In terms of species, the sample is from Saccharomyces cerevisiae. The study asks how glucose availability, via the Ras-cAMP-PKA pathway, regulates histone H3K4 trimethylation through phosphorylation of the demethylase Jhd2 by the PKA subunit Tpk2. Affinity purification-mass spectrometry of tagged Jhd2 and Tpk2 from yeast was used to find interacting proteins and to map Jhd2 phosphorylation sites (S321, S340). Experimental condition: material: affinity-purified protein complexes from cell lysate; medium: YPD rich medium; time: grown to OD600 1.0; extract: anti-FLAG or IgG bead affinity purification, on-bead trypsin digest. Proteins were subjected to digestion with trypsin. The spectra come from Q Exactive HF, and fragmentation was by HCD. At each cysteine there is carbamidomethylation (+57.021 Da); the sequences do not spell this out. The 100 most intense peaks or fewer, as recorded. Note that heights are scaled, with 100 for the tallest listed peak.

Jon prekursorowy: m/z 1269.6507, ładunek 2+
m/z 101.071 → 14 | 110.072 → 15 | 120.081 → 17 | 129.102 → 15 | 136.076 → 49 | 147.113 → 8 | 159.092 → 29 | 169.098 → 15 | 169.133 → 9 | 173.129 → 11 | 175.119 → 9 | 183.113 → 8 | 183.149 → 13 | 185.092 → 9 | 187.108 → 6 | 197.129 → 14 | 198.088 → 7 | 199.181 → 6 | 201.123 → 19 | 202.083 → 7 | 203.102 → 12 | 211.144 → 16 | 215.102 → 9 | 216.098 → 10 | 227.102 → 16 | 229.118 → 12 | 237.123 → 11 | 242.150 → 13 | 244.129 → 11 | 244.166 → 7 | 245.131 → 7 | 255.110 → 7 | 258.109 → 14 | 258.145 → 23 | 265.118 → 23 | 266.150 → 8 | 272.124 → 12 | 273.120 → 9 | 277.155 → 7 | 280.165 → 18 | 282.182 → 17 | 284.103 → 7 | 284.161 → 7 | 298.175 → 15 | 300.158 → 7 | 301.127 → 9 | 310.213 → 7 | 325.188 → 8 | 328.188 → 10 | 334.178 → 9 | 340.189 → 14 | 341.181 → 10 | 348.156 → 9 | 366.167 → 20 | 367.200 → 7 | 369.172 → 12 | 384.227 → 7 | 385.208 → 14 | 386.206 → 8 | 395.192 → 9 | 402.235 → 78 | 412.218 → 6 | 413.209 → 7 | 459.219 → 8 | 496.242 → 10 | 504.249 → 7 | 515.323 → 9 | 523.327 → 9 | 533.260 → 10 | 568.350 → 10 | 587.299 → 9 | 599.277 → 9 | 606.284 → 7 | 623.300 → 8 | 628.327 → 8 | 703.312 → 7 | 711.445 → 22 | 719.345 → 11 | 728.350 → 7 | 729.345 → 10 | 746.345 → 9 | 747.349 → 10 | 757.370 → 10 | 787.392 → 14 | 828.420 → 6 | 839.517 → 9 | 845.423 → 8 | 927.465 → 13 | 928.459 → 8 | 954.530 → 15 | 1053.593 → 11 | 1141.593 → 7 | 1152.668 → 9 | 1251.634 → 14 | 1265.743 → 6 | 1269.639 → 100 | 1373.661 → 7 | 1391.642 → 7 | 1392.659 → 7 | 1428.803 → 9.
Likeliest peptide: VTEEFNFDQYIVVN(deam)GAPVIPSAK [85%]; or another sequence or form [15%]
Modified residues: deamidation on N14
Calculated monoisotopic mass: 2537.2690 Da
Precursor mass error: +7.0 ppm
Intensity explained: 39%
Bond coverage: 11 of 22
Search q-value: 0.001
Neutral mass: 2537.287 Da
Order not fixed by the main ion series: V1-T2, E3-F5, N6-Q9, N14-A16, P17-V18, P20-A22
Peak assignments: 101.071 -> Q immonium; 120.081 -> F immonium; 129.102 -> y1-H2O+; 136.076 -> Y immonium; 147.113 -> y1+; 173.129 -> a2+; 183.113 -> b2-H2O+; 201.123 -> b2+; 272.124 -> int(VN(deam)G); 280.165 -> int(IPS-H2O); 298.175 -> int(IPS); 310.213 -> int(PVI); 325.188 -> int(GAPV); 384.227 -> y4-H2O+; 385.208 -> y4-NH3+; 402.235 -> y4+; 515.323 -> y5+; 606.284 -> b5+; 711.445 -> y7+; 954.530 -> y10+; 1053.593 -> y11+; 1152.668 -> y12+; 1265.743 -> y13+; 1269.639 -> precursor++; 1428.803 -> y14+